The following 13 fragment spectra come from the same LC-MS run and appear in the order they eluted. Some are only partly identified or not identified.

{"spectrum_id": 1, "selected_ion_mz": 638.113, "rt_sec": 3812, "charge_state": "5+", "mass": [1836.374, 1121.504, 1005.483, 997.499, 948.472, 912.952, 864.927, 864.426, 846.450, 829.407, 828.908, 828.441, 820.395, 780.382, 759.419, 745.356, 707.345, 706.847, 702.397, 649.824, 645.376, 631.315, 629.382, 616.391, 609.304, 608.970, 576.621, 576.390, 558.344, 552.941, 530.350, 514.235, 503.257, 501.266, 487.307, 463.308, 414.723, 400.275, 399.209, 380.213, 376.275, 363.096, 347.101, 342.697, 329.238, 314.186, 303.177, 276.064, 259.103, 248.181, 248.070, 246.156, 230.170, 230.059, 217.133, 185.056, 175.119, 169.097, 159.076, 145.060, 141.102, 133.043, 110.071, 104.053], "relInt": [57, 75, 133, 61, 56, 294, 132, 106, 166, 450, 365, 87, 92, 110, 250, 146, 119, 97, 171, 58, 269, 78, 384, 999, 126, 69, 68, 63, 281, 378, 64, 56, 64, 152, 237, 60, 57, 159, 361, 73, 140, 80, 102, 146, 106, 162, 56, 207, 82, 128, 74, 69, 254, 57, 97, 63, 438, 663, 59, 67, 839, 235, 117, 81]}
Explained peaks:
175.119,y1
399.209,y3
514.235,y4
1005.483,y9
649.824,y11 2+
706.847,y12 2+
780.382,y13 2+
828.908,y14 2+
552.941,y14 3+
864.426,y15 2+
576.621,y15 3+
912.952,y16 2+
608.970,y16 3+
948.472,y17 2+
329.238,b1
400.275,b2
487.307,b3
558.344,b4
645.376,b5
702.397,b6
759.419,b7
846.450,b8
1121.504,b10
609.304,y5-H2O
820.395,y14-NH3 2+
828.441,b8-H2O
530.350,a4
141.102,int. AP-CO
145.060,int. SG
159.076,int. AS
169.097,int. AP
230.059,int. SC(cam)-H2O
248.070,int. SC(cam)
276.064,int. C(cam)D
347.101,int. C(cam)DA
363.096,int. SC(cam)D
110.071,imm H
133.043,imm C(cam)
230.170,intact tag
707.345,y12 2+ isotope
829.407,y14 2+ isotope
864.927,y15 2+ isotope
Hits: {"(tmt)-VASASGGSC(cam)DAPAPAPFNHRPGSHLDSHR isolated at M+2": 0.99}
Mods: a TMT 6/10/11-plex tag on the N-terminus and carbamidomethylation on C9 | Chemical formula: C131[13C]4H207N44[15N]O43S | Theoretical neutral mass: 3183.5220 Da | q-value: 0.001 | Measured neutral mass: 3185.529 Da (M+2 peak)

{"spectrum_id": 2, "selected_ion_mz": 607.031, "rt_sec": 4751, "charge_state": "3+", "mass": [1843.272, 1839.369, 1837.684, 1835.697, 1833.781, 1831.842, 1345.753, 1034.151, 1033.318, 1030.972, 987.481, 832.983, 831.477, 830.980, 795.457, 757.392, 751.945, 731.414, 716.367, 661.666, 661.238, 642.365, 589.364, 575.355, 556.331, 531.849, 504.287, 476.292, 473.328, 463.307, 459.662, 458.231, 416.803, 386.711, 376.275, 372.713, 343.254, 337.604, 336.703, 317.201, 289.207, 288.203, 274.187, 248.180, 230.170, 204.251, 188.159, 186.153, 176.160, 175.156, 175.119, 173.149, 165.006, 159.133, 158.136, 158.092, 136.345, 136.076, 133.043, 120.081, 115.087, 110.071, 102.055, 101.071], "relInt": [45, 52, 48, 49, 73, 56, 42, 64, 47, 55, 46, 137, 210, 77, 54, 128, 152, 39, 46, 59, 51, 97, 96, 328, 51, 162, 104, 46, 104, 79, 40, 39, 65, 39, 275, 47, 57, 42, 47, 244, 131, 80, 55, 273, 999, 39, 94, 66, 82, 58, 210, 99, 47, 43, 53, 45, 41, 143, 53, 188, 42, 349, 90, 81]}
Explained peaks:
376.275,y1
416.803,y3 2+
531.849,y5 2+
589.364,y6 2+
751.945,y9 2+
317.201,b1
642.365,b4
757.392,b5
987.481,b7
289.207,a1
102.055,imm E
230.170,intact tag
Hits: {"(tmt)-SPLDDTEVK(tmt)K(tmt)": 0.99}
Mods: a TMT 6/10/11-plex tag on the N-terminus, a TMT 6/10/11-plex tag on K9 and a TMT 6/10/11-plex tag on K10 | Chemical formula: C72[13C]12H142N15[15N]3O25 | Theoretical neutral mass: 1818.0707 Da | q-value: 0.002 | Protein: Vesicle-associated membrane protein-associated protein B (Vapb, Q9QY76) | Residues: 159-168 | Measured neutral mass: 1818.071 Da | Peptide ends: one end was not made by the enzyme

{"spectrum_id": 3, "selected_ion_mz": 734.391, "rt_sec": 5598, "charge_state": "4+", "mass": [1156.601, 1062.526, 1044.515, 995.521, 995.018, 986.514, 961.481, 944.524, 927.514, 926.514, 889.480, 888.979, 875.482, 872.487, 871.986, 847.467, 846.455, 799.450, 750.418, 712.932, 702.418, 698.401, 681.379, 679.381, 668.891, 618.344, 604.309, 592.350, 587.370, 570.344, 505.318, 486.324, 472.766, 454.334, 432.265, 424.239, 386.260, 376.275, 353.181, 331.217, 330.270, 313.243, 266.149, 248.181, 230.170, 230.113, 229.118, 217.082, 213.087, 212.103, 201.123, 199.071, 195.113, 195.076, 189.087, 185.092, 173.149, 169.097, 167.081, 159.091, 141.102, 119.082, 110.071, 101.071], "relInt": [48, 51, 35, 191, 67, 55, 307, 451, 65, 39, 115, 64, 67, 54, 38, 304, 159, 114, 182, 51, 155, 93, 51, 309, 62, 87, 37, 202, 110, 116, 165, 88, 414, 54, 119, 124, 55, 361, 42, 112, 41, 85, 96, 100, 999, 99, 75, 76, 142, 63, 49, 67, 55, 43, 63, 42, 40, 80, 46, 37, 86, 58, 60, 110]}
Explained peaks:
376.275,y1
505.318,y2
592.350,y3
679.381,y4
750.418,y5
847.467,y6
424.239,y6 2+
944.524,y7
472.766,y7 2+
1156.601,y9
871.986,y12 2+
331.217,b1
432.265,b2
618.344,b3
846.455,b5
961.481,b6
1062.526,b7
888.979,b11 2+
995.018,b13 2+
926.514,y7-H2O
1044.515,b7-H2O
986.514,b13-NH3 2+
141.102,int. PA-CO
169.097,int. PA
185.092,int. PD-CO
189.087,int. DT-CO
195.113,int. PP
199.071,int. DT-H2O
201.123,int. DI-CO
212.103,int. TQ-H2O
213.087,int. PD
217.082,int. DT
229.118,int. DI
230.113,int. TQ
266.149,int. PPA
353.181,int. PPAS
486.324,int. QK(tmt)
570.344,int. K(tmt)PD
587.370,int. TQK(tmt)
698.401,int. QK(tmt)PD
101.071,imm Q
159.091,imm W
230.170,intact tag
872.487,y12 2+ isotope
889.480,b11 2+ isotope
927.514,y7-H2O isotope
995.521,b13 2+ isotope
Hits: {"(tmt)-TTWDIDTQTQK(tmt)PDPPASSEK(tmt) isolated at M+2": 0.95}
Mods: a TMT 6/10/11-plex tag on the N-terminus, a TMT 6/10/11-plex tag on K11 and a TMT 6/10/11-plex tag on K20 | Chemical formula: C120[13C]12H209N28[15N]3O43 | Theoretical neutral mass: 2931.5434 Da | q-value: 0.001 | Protein: Phostensin (Ppp1r18, Q8BQ30) | Residues: 326-345 | Measured neutral mass: 2933.535 Da (M+2 peak)

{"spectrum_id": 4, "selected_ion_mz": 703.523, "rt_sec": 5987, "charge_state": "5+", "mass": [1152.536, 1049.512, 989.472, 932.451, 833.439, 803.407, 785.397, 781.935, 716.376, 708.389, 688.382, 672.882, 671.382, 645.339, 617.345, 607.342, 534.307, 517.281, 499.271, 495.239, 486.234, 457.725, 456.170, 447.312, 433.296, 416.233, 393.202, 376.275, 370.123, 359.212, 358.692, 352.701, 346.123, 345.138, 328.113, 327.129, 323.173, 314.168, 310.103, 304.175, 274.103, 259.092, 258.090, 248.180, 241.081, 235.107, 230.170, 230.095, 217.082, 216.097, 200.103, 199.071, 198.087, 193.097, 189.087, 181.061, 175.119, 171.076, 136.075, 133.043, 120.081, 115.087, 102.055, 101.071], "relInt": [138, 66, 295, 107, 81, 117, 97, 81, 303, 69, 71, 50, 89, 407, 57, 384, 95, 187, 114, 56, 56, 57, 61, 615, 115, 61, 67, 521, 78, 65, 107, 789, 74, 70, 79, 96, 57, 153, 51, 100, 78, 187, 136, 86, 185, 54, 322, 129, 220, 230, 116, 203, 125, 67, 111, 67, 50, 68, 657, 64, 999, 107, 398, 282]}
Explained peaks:
376.275,y1
447.312,y2
607.342,y3
304.175,y3 2+
352.701,y4 2+
833.439,y5
1049.512,y7
359.212,b1
416.233,b2
517.281,b3
645.339,b4
716.376,b5
803.407,b6
932.451,b7
989.472,b8
1152.536,b9
499.271,b3-H2O
785.397,b6-H2O
617.345,a4
688.382,a5
189.087,int. SE-CO
198.087,int. SQ-H2O
199.071,int. SE-H2O
200.103,int. QA
216.097,int. SQ
217.082,int. SE
230.095,int. PC(cam)-CO
235.107,int. FS
241.081,int. EE-H2O
258.090,int. PC(cam)
259.092,int. EE
274.103,int. SEG
327.129,int. SQE-H2O
328.113,int. SEE-H2O
345.138,int. SQE
346.123,int. SEE
101.071,imm Q
102.055,imm E
120.081,imm F
133.043,imm C(cam)
136.075,imm Y
230.170,intact tag
Hits: {"(tmt)-EGTQASEGYFSQSQEEEFAQSEEPC(cam)AK(tmt) isolated at M+2": 0.95}
Mods: a TMT 6/10/11-plex tag on the N-terminus, carbamidomethylation on C25 and a TMT 6/10/11-plex tag on K27 | Chemical formula: C143[13C]8H225N35[15N]2O57S | Theoretical neutral mass: 3510.5775 Da | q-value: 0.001 | Protein: Drebrin (Dbn1, Q9QXS6) | Residues: 646-672 | Measured neutral mass: 3512.579 Da (M+2 peak)

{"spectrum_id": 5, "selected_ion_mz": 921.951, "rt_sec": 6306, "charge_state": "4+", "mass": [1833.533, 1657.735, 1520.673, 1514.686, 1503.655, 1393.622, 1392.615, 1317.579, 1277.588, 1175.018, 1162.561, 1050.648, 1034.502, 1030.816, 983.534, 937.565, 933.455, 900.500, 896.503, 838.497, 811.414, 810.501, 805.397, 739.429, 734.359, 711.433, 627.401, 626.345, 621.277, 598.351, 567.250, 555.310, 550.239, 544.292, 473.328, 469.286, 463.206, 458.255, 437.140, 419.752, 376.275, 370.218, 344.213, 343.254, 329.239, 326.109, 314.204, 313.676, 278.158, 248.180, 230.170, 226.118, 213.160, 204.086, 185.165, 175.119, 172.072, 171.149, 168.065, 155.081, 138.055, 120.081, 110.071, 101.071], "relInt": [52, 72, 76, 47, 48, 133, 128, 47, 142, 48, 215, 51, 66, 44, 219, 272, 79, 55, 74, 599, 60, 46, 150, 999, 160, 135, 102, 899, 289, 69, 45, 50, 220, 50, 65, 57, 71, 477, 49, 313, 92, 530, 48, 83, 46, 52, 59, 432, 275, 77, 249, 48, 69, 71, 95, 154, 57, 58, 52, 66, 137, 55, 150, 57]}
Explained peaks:
175.119,y1
463.206,y3
550.239,y4
621.277,y5
734.359,y6
805.397,y7
933.455,y8
1034.502,y9
1162.561,y11
1277.588,y12
1392.615,y13
1520.673,y14
1657.735,y15
344.213,b1
458.255,b2
555.310,b3
626.345,b4
739.429,b5
838.497,b6
937.565,b7
1050.648,b8
1503.655,y14-NH3
598.351,a4
711.433,a5
810.501,a6
172.072,int. GN
185.165,int. IV-CO
213.160,int. IV
101.071,imm Q
110.071,imm H
230.170,intact tag
1393.622,y13 isotope
Hits: {"(tmt)-NNPAIVVIGNNGQINYDHQN(deam)DGATQALASC(cam)QR isolated at M+2": 0.90}
Mods: a TMT 6/10/11-plex tag on the N-terminus, deamidation on N20 and carbamidomethylation on C30 | Chemical formula: C150[13C]4H245N48[15N]O54S | Theoretical neutral mass: 3681.7757 Da | Protein: Protein ERGIC-53 (Lman1, Q9D0F3) | Residues: 169-200 | Measured neutral mass: 3683.775 Da (M+2 peak)

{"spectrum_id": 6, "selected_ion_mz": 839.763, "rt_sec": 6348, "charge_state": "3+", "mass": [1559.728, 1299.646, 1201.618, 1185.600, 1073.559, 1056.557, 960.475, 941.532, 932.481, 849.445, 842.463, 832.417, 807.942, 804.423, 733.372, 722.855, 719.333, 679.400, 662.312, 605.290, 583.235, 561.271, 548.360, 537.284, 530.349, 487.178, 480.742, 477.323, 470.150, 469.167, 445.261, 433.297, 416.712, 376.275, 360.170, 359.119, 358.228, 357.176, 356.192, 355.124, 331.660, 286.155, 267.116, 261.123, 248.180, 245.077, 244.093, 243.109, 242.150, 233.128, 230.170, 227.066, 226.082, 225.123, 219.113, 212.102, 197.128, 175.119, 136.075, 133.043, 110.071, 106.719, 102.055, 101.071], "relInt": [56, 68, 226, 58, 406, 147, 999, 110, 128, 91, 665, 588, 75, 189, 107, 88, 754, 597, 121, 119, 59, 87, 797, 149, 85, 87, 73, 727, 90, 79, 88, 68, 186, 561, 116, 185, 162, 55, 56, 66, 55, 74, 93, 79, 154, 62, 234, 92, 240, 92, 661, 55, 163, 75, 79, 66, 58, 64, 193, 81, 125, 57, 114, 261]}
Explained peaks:
376.275,y1
477.323,y2
548.360,y3
358.228,b1
445.261,b2
605.290,b3
662.312,b4
719.333,b5
832.417,b6
960.475,b7
1073.559,b8
1201.618,b9
1559.728,b12
530.349,y3-H2O
804.423,a6
932.481,a7
226.082,int. NE-H2O
227.066,int. ED-H2O
242.150,int. LQ
243.109,int. QN
244.093,int. NE
245.077,int. ED
356.192,int. LQN
359.119,int. NED
487.178,int. QNED
101.071,imm Q
102.055,imm E
133.043,imm C(cam)
136.075,imm Y
230.170,intact tag
Hits: {"(tmt)-QSC(cam)GGLQLQNEDVYM(ox)ATK(tmt) isolated at M+1": 0.90}
Mods: a TMT 6/10/11-plex tag on the N-terminus, carbamidomethylation on C3, oxidation on M15 and a TMT 6/10/11-plex tag on K18 | Chemical formula: C100[13C]8H176N26[15N]2O36S2 | Theoretical neutral mass: 2515.2453 Da | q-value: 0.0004 | Protein: Mitochondrial 10-formyltetrahydrofolate dehydrogenase (Aldh1l2, Q8K009) | Residues: 387-404 | Measured neutral mass: 2516.267 Da (M+1 peak)

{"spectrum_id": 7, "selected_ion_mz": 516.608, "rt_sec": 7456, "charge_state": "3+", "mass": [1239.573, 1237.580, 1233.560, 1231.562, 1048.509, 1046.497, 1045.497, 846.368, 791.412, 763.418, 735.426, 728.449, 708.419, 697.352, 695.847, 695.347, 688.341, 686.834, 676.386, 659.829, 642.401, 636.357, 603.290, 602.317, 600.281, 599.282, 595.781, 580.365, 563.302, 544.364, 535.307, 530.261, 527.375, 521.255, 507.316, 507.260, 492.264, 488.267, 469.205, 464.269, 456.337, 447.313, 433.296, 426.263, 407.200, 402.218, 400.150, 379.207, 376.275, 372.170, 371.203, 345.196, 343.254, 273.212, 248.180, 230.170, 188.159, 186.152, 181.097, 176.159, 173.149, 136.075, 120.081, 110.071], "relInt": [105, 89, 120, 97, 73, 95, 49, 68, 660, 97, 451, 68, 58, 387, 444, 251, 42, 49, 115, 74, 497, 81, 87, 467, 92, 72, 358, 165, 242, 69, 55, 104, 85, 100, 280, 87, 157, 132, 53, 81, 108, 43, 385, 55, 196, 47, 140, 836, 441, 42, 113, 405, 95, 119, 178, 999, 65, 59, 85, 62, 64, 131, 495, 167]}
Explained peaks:
376.275,y1
507.316,y2
379.207,y4 2+
602.317,y8 2+
345.196,b1
492.264,b2
563.302,b3
676.386,b4
791.412,b5
464.269,a2
535.307,a3
763.418,a5
120.081,imm F
230.170,intact tag
Hits: {"(tmt)-DFALDVEMK(tmt) and a sodium ion in place of a proton (+21.982 Da), position not fixed by the fragments": 0.90}
Protein: Fibulin-2 (Fbln2, P37889) | Residues: 1190-1198 | Measured neutral mass: 1546.802 Da

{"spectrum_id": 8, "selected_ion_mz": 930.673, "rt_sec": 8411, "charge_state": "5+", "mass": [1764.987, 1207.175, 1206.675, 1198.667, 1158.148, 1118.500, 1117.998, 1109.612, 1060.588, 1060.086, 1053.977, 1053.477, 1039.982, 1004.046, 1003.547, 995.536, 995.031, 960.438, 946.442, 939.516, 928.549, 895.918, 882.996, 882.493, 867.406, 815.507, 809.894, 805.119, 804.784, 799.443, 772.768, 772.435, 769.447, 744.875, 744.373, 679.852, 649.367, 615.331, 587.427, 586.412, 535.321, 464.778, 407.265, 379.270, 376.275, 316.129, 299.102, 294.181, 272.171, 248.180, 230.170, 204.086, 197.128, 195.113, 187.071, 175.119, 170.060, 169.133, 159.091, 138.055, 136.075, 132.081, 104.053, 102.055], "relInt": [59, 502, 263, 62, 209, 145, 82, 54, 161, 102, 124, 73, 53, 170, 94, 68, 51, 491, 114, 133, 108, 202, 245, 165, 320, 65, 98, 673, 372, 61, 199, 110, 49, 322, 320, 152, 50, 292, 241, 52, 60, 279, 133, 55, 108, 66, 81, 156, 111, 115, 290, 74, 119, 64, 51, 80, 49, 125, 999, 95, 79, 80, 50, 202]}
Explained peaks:
175.119,y1
272.171,y2
769.447,y8 2+
882.493,y10 2+
939.516,y11 2+
1003.547,y12 2+
1060.086,y13 2+
1109.612,y14 2+
1158.148,y15 2+
772.435,y15 3+
1206.675,y16 2+
804.784,y16 3+
587.427,b1
407.265,b3 2+
928.549,b4
464.778,b4 2+
615.331,b6 2+
679.852,b7 2+
744.373,b8 2+
809.894,b9 2+
867.406,b10 2+
895.918,b11 2+
960.438,b12 2+
1053.477,b13 2+
1117.998,b14 2+
995.031,y12-NH3 2+
169.133,int. PV-CO
187.071,int. GE
195.113,int. PP
197.128,int. PV
294.181,int. PPV
316.129,int. EW
535.321,int. PPVIQ
649.367,int. PPVIQN
102.055,imm E
104.053,imm M
136.075,imm Y
159.091,imm W
230.170,intact tag
744.875,b8 2+ isotope
772.768,y15 3+ isotope
805.119,y16 3+ isotope
882.996,y10 2+ isotope
995.536,y12-NH3 2+ isotope
1004.046,y12 2+ isotope
1053.977,b13 2+ isotope
1060.588,y13 2+ isotope
1118.500,b14 2+ isotope
1207.175,y16 2+ isotope
Hits: {"(tmt)-K(tmt)PEDWDEEMDGEWEPPVIQNPEYK(tmt)GEW(ox)K(tmt)PR isolated at M+3": 0.55, "(tmt)-K(tmt)PEDWDEEMDGEWEPPVIQNP(ox)EYK(tmt)GEWK(tmt)PR isolated at M+3": 0.40}
Positional isomers that this scan does not fully resolve.
Protein: Calreticulin (Calr, P14211) | Residues: 249-278 | Measured neutral mass: 4648.329 Da (M+3 peak)

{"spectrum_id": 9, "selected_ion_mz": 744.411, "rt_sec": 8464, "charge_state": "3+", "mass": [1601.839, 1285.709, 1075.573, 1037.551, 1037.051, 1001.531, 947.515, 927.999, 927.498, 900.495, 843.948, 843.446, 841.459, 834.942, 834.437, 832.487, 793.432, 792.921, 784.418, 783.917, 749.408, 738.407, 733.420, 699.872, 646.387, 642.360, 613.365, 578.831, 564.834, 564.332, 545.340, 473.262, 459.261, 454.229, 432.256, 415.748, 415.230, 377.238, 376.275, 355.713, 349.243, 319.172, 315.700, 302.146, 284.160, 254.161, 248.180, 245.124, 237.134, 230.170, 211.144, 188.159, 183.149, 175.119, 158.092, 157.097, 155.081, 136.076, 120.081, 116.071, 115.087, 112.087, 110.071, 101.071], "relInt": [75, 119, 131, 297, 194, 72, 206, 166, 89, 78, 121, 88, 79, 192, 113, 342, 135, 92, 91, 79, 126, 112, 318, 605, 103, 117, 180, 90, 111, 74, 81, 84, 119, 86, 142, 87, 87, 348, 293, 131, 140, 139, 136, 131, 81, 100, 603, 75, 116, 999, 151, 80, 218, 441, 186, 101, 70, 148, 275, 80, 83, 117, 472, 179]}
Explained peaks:
175.119,y1
319.172,y3
432.256,y4
545.340,y5
646.387,y6
733.420,y7
832.487,y8
947.515,y9
1075.573,y10
1285.709,y12
927.498,y17 2+
377.238,b1
315.700,b3 2+
473.262,b6 2+
642.360,b9 2+
699.872,b10 2+
749.408,b11 2+
792.921,b12 2+
843.446,b13 2+
158.092,y1-NH3
245.124,y2-NH3
302.146,y3-NH3
415.230,y4-NH3
613.365,b3-NH3
355.713,b4-NH3 2+
841.459,b5-NH3
783.917,b12-H2O 2+
834.437,b13-H2O 2+
349.243,a1
738.407,precursor-NH3 3+
183.149,int. PL-CO
211.144,int. PL
254.161,int. PR
454.229,int. PLQD
101.071,imm Q
112.087,imm R-NH3
120.081,imm F
230.170,intact tag
784.418,b12-H2O 2+ isotope
834.942,b13-H2O 2+ isotope
843.948,b13 2+ isotope
927.999,y17 2+ isotope
Hits: {"(tmt)-FPRPMSPLQDVSTIIGSR isolated at M+1": 0.99}
Mods: a TMT 6/10/11-plex tag on the N-terminus | Chemical formula: C96[13C]4H165N26[15N]O28S | Theoretical neutral mass: 2229.2143 Da | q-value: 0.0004 | Protein: RAB11-binding protein RELCH (Relch, Q148V7) | Residues: 787-804 | Measured neutral mass: 2230.211 Da (M+1 peak)

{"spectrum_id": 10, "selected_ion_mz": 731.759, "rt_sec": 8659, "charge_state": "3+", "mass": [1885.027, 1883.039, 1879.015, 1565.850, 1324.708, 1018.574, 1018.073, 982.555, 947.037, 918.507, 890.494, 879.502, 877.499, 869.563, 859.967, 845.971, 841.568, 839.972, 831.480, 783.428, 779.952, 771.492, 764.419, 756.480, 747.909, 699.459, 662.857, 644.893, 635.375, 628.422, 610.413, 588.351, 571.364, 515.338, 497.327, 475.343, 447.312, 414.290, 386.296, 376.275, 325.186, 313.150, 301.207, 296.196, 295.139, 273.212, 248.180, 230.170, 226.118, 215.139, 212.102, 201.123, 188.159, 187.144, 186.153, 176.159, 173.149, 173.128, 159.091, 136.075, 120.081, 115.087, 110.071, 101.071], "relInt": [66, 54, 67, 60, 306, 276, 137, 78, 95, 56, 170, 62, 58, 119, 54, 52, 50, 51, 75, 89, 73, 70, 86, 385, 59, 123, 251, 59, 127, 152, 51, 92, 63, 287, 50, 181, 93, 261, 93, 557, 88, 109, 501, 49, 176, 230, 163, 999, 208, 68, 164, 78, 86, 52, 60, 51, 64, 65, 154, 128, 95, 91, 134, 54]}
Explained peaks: no assignments
Hits: unassigned
Measured neutral mass: 2192.255 Da

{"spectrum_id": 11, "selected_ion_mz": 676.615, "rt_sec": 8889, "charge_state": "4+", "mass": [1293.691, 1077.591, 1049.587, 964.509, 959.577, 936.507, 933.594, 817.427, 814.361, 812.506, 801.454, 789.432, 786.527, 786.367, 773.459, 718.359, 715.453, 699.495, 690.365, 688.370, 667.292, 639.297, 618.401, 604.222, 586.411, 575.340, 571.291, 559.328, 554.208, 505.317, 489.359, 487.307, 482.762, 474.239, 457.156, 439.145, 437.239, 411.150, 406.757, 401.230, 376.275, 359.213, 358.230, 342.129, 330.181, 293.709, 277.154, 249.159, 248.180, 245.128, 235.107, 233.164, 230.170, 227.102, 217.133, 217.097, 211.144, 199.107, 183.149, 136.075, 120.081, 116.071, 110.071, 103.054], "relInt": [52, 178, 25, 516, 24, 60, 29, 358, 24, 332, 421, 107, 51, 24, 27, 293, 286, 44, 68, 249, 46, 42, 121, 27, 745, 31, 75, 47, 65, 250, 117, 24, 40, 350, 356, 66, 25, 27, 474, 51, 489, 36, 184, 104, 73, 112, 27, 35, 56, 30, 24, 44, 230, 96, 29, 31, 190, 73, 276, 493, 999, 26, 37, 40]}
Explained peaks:
376.275,y1
505.317,y2
618.401,y3
715.453,y4
358.230,y4 2+
812.506,y5
406.757,y5 2+
959.577,y6
359.213,b1
474.239,b2
571.291,b3
718.359,b4
817.427,b5
487.307,y2-H2O
690.365,a4
789.432,a5
183.149,int. IP-CO
199.107,int. PE-CO
211.144,int. IP
217.133,int. PF-CO
227.102,int. PE
245.128,int. PF
342.129,int. PED
437.239,int. PPIE
457.156,int. PEDD
554.208,int. PEDDP
667.292,int. PEDDPL
120.081,imm F
230.170,intact tag
Hits: {"(tmt)-EDPFVFIPEDDPLFPPIEK(tmt) isolated at M+1": 0.99}
Mods: a TMT 6/10/11-plex tag on the N-terminus and a TMT 6/10/11-plex tag on K19 | Chemical formula: C124[13C]8H194N22[15N]2O36 | Theoretical neutral mass: 2701.4297 Da | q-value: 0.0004 | Protein: RNA cytosine C(5)-methyltransferase NSUN2 (Nsun2, Q1HFZ0) | Residues: 516-534 | Measured neutral mass: 2702.431 Da (M+1 peak)

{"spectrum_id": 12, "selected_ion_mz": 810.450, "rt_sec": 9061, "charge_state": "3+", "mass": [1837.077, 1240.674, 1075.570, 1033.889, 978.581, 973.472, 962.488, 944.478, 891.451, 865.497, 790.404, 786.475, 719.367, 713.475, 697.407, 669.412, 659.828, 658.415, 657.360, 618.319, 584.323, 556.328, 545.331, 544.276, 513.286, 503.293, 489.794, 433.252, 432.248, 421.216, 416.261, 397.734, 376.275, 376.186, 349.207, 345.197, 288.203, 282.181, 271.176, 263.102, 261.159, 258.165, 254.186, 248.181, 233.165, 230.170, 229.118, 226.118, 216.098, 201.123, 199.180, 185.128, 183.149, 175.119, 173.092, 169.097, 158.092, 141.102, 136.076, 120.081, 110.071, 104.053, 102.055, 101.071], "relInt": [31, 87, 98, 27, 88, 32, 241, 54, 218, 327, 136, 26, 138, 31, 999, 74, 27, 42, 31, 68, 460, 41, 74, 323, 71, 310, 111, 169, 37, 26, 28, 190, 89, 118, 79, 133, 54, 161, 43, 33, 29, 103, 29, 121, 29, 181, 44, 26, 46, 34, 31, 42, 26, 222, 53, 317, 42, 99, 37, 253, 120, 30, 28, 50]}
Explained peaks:
175.119,y1
288.203,y2
416.261,y3
503.293,y4
618.319,y5
719.367,y6
790.404,y7
891.451,y8
962.488,y9
1075.570,y10
345.197,b1
513.286,b3
584.323,b4
697.407,b5
865.497,b7
978.581,b8
1240.674,b10
158.092,y1-NH3
271.176,y2-NH3
944.478,y9-H2O
556.328,a4
669.412,a5
141.102,int. PA-CO
169.097,int. PA
173.092,int. AT
185.128,int. AL
201.123,int. DL-CO
216.098,int. SQ
229.118,int. DL
233.165,int. LF-CO
261.159,int. LF
263.102,int. FD
282.181,int. ALP
376.186,int. LFD
544.276,int. PALFD
657.360,int. PALFDL
101.071,imm Q
120.081,imm F
230.170,intact tag
Hits: {"(tmt)-DPAALPALFDLLATATDSQIR isolated at M+1": 0.99}
Mods: a TMT 6/10/11-plex tag on the N-terminus | Chemical formula: C106[13C]4H179N26[15N]O34 | Theoretical neutral mass: 2427.3212 Da | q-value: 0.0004 | Protein: Importin-4 (Ipo4, Q8VI75) | Residues: 34-54 | Measured neutral mass: 2428.328 Da (M+1 peak)

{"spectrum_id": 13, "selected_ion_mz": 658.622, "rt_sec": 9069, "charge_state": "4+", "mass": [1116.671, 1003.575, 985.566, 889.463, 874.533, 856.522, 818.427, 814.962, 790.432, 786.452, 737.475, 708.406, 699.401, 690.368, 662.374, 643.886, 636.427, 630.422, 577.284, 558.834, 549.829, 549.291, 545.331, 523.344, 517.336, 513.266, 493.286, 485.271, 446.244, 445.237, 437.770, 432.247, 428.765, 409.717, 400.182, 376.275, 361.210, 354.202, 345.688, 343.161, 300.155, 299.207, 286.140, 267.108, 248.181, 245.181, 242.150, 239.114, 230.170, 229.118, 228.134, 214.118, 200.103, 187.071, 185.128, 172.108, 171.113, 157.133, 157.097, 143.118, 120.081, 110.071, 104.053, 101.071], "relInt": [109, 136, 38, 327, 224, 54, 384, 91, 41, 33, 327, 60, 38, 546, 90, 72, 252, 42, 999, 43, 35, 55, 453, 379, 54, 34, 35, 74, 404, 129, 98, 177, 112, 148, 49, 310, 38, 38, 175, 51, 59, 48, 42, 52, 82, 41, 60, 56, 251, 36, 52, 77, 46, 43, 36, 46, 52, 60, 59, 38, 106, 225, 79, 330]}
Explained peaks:
376.275,y1
523.344,y2
636.427,y3
737.475,y4
874.533,y5
437.770,y5 2+
1003.575,y6
558.834,y7 2+
643.886,y9 2+
708.406,y10 2+
786.452,y12 2+
814.962,y13 2+
446.244,b2
577.284,b3
690.368,b4
818.427,b5
889.463,b6
856.522,y5-H2O
428.765,y5-H2O 2+
985.566,y6-H2O
493.286,y6-H2O 2+
549.829,y7-H2O 2+
699.401,y10-H2O 2+
549.291,a3
662.374,a4
790.432,a5
143.118,int. LG-CO
157.097,int. GV
157.133,int. AL-CO
171.113,int. LG
172.108,int. QA-CO
185.128,int. AL
187.071,int. EG
200.103,int. QA
214.118,int. GGV
228.134,int. LGG
229.118,int. VE
239.114,int. HT
242.150,int. IQ
267.108,int. EH
286.140,int. GVE
300.155,int. EGI
343.161,int. GGVE
101.071,imm Q
104.053,imm M
110.071,imm H
120.081,imm F
230.170,intact tag
Hits: {"(tmt)-TDMIQALGGVEGILEHTLFK(tmt) isolated at M+1": 0.99}
Mods: a TMT 6/10/11-plex tag on the N-terminus and a TMT 6/10/11-plex tag on K20 | Chemical formula: C113[13C]8H198N26[15N]2O34S | Theoretical neutral mass: 2629.4555 Da | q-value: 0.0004 | Protein: Pre-mRNA-processing-splicing factor 8 (Prpf8, Q99PV0) | Residues: 1472-1491 | Measured neutral mass: 2630.459 Da (M+1 peak)

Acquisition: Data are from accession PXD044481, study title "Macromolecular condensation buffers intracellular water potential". The sample was obtained from Mus musculus. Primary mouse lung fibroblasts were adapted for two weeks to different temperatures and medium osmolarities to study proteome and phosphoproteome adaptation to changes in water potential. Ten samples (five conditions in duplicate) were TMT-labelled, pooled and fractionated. Conditions of this sample: material: primary lung fibroblasts; tmt channels: control, hypoosmotic, hyperosmotic, low temperature, high temperature (duplicates) mixed in one run. Digestion enzyme: trypsin. Instrument used: Q Exactive. Fragmentation used: HCD.